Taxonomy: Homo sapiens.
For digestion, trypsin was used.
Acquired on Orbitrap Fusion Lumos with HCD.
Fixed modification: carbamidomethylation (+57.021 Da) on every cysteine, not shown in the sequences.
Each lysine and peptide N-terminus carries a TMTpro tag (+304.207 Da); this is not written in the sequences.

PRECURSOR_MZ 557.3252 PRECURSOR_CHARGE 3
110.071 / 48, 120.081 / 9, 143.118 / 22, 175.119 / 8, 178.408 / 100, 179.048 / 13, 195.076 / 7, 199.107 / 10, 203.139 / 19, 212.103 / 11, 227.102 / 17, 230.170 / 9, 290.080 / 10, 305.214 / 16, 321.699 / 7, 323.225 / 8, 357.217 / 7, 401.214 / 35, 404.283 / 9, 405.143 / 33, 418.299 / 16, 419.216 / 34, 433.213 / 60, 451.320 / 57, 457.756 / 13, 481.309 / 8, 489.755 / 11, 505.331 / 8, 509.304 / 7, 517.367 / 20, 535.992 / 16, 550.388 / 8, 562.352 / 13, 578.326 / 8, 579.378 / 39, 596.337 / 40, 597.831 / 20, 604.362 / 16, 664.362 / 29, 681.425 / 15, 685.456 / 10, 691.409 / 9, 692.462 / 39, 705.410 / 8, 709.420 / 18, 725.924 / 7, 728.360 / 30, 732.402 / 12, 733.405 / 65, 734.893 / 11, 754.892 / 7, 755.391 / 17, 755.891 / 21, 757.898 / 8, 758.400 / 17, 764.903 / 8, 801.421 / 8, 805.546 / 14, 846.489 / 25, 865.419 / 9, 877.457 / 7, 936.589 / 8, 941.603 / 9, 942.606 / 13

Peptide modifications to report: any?
Yes, oxidation on M1.

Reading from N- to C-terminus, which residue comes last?
K, that is, lysine.

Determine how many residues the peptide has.
Residue count: 8.

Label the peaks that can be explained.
{"y1 +K": 451.320, "y2 +Q": 579.378, "y3 +L": 692.462, "y4 +L": 805.546, "y5 +H": 942.606, "b3 +M(ox)FE": 728.360, "b4 +H": 865.419, "b4(2+)": 433.213, "b5(2+) +L": 489.755, "y2-NH3": 562.352, "b3-CH4SO": 664.362, "b4-CH4SO": 801.421, "parent-CH4SO(3+)": 535.992, "Imm-H": 110.071, "Imm-F": 120.081, "tag ion": 305.214}

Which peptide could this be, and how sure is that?
M(ox)FEHLLQK
Assignment confidence: firm, 99%

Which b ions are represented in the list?
b3, b4 and b5.

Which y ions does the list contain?
y1, y2, y3, y4 and y5.

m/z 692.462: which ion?
You are looking at y3 at m/z 692.462, which corresponds to the last 3 residues (LQK), charge 1+.

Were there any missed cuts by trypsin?
Count: 0.